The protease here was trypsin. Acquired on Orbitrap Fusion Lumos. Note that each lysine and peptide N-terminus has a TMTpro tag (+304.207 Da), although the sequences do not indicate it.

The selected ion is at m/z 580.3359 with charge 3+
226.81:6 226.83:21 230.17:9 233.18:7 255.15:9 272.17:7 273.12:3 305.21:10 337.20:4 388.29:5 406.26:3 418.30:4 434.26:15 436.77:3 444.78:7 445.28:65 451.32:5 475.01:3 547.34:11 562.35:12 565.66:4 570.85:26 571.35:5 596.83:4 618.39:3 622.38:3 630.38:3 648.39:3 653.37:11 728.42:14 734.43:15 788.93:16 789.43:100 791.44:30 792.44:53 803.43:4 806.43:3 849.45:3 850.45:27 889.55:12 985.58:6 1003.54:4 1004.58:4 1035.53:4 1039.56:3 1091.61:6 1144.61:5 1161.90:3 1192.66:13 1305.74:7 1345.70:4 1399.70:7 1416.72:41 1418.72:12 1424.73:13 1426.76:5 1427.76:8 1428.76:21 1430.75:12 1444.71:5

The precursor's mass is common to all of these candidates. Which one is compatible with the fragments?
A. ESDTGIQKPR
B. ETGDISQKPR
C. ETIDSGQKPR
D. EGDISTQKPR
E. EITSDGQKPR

Option: E; peptide: EITSDGQKPR.

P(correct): 99%
Matched peaks: 272.17 = y2, 889.55 = y5, 445.28 = y5++, 1004.58 = y6, 1091.61 = y7, 1192.66 = y8, 596.83 = y8++, 1305.74 = y9, 653.37 = y9++, 434.26 = b1, 547.34 = b2, 648.39 = b3, 850.45 = b5, 1035.53 = b7, 255.15 = y2-NH3, 436.77 = y5-NH3++, 630.38 = b3-H2O, 406.26 = a1, 618.39 = GQK internal, 305.21 = cleaved tag